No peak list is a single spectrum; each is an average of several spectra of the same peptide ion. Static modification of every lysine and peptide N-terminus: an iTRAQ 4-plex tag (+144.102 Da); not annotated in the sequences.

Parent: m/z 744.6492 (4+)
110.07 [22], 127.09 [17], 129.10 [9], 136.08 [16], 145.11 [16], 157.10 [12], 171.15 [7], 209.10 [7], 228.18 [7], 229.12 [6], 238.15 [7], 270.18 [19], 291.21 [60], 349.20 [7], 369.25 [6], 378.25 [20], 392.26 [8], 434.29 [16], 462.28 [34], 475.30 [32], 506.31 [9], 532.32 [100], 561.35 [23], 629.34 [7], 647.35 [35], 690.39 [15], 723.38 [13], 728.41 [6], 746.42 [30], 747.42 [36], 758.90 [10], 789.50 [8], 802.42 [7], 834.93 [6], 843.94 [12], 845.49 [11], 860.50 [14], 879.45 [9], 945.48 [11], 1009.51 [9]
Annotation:
291.21,y1 +K
378.25,y2 +S
475.30,y3 +P
238.15,y3 2+
532.32,y4 +G
647.35,y5 +D
746.42,y6 +V
845.49,y7 +V
349.20,b2 +FG
462.28,b3 +I
561.35,b4 +V
690.39,b5 +E
747.42,b6 +G
860.50,b7 +L
723.38,b12 2+
758.90,b13 2+ +A
802.42,b14 2+ +S
945.48,b17 2+ +TAN
1009.51,b18 2+ +Q
629.34,y5-H2O
728.41,y6-H2O
843.94,b15-H2O 2+
879.45,b16-H2O 2+
434.29,a3
209.10,HA internal
229.12,VE internal
270.18,GIV internal
110.07,Imm-H
145.11,whole tag
Rank 1: FGIVEGLM[Oxidation]TTVHASTANQLVVDGPSK
Est. probability: 99%
Alternative assignments: none found
Modifications: oxidation on M8
Calculated mass: 2974.5677 Da
Share of listed intensity explained: 85%
Backbone bonds with an ion: 18 of 25
Residues whose order the peaks leave open: F1-G2, M8-H12, T15-N17

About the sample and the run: Biological source: Plasmodium falciparum. Fragmentation by HCD.